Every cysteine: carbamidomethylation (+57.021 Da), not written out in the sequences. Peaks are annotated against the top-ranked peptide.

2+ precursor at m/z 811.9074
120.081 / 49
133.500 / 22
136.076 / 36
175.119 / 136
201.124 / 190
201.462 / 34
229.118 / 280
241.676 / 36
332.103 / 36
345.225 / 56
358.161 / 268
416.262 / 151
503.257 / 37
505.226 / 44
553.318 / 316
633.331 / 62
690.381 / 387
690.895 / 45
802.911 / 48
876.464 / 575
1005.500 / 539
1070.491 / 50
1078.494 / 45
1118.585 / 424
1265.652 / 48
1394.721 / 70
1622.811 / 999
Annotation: 175.119: y1 +R | 345.225: y3 +GL | 416.262: y4 +A | 553.318: y5 +H | 690.381: y6 +H | 876.464: y7 +W | 1005.500: y8 +E | 503.257: y8++ | 1118.585: y9 +L | 1265.652: y10 +F | 633.331: y10++ | 229.118: b2 +VE | 358.161: b3 +E | 505.226: b4 +F | 1070.491: b8 | 201.124: a2 | 802.911: prec-H2O++ | 1622.811: prec | 120.081: immonium F
Call: VEEFLEWHHAGLR
Probability: 0.99
Competing matches: -
Calculated mass: 1621.8001 Da
Precursor mass error: +0.1 ppm
Share of listed intensity explained: 93%
Species: Trichoplusia ni

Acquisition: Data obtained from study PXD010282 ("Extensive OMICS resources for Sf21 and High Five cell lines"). Species in the dataset: Spodoptera frugiperda and Trichoplusia ni. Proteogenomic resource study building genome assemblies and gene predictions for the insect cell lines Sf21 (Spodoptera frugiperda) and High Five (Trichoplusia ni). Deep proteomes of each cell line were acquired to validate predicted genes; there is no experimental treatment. The sample: strain: High Five; material: cells; extract: tryptic peptides, high pH reversed-phase prefractionated; method: MaxQuant Andromeda peak list, HCD FTMS. The proteins were cleaved with trypsin. These are deconvoluted peaks, so an ion of higher charge, the precursor included, can appear at its 1+ m/z.